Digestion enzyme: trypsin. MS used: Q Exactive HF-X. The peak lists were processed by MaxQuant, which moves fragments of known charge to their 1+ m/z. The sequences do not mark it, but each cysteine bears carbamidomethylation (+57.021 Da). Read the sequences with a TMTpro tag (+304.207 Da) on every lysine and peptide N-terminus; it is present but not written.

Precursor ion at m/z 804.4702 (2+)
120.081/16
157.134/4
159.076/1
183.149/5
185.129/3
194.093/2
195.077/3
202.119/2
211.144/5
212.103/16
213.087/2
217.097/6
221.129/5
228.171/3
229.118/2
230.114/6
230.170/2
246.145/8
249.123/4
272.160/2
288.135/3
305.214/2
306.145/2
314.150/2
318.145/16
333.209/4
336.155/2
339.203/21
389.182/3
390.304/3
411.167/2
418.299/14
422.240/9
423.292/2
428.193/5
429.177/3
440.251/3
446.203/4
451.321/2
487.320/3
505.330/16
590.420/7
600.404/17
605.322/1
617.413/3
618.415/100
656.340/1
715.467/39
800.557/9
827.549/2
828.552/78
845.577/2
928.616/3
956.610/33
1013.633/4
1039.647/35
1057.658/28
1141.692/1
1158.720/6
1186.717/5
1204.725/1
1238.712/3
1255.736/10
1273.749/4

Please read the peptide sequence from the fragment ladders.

The precursor at m/z 804.4702 with charge 2+ has a neutral mass of 1606.926 Da.

Reading the b ions from the N-terminus, with a proton (1.007) as the start:
b1 418.299: +417.292 = L/I with the terminal +304.21
b2 505.330: +87.031 = S
b3 618.415: +113.085 = L/I
b4 715.467: +97.052 = P
b5 828.552: +113.085 = L/I
b6 956.610: +128.058 = Q
b7 1057.658: +101.048 = T
b8 1204.725: +147.067 = F
Step from the last b ion to MH+ less water: 385.20 = unidentified residues

From these steps alone: LSLPLQTF{385.20}. L is written for L/I.

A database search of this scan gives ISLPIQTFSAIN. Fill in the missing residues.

Gap 385.20 -> SAIN (385.196)
Total: 1606.925 Da calculated, 1606.926 Da from the precursor.

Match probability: 0.99
Peaks accounted for: b3 = 618.415, b5 = 828.552, b4 = 715.467, b7-H2O = 1039.647, b6 = 956.610, b7 = 1057.658, internal PIQ = 339.203, b3-H2O = 600.404, internal QT-H2O = 212.103, b2 = 505.330, internal TFS-H2O = 318.145, imm(F) = 120.081, b1 = 418.299, a5 = 800.557, y2 = 246.145, a3 = 590.420, internal QT = 230.114, internal LP-CO = 183.149, internal LP = 211.144, internal TF-CO = 221.129, b8-H2O = 1186.717, b9-H2O = 1273.749, internal AI-CO = 157.134, internal TF = 249.123, b2-H2O = 487.320, internal FSA-H2O = 288.135, internal PIQT = 440.251, internal AI = 185.129, a6 = 928.616, a1 = 390.304, internal TFS = 336.155, whole tag = 305.214, y2-NH3 = 229.118, internal SAI = 272.160, internal QT-CO = 202.119, internal FSA = 306.145, internal SA = 159.076, b8 = 1204.725